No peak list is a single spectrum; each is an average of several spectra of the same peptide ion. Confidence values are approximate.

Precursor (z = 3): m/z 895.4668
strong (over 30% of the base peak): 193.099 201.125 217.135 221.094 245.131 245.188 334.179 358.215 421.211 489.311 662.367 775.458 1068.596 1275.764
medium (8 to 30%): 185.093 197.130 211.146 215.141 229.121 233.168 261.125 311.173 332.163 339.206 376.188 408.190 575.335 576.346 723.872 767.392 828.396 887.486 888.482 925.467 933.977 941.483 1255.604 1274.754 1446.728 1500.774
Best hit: GYLSPYFINKPETGAVELESPFIL
Certainty: 90%
Alternative assignments: none in contention
Modifications: none
Calculated monoisotopic mass: 2683.3785 Da
Matched intensity: 38%
Protein's organism: Escherichia coli
Order not fixed by the main ion series: G1-Y2, P5-F7, N9-E17, L18-E19, P21-F22
Peak identities: 193.099 [a2], 221.094 [b2], 245.188 [y2], 332.163 [int(SPF)], 334.179 [b3], 358.215 [int(PFI)], 408.190 [int(PYF)], 421.211 [b4], 489.311 [y4], 576.346 [y5], 828.396 [b7], 925.467 [b17-NH3²⁺], 933.977 [b17²⁺], 941.483 [b8]

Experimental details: Source organism: Escherichia coli. The fragments were produced by HCD.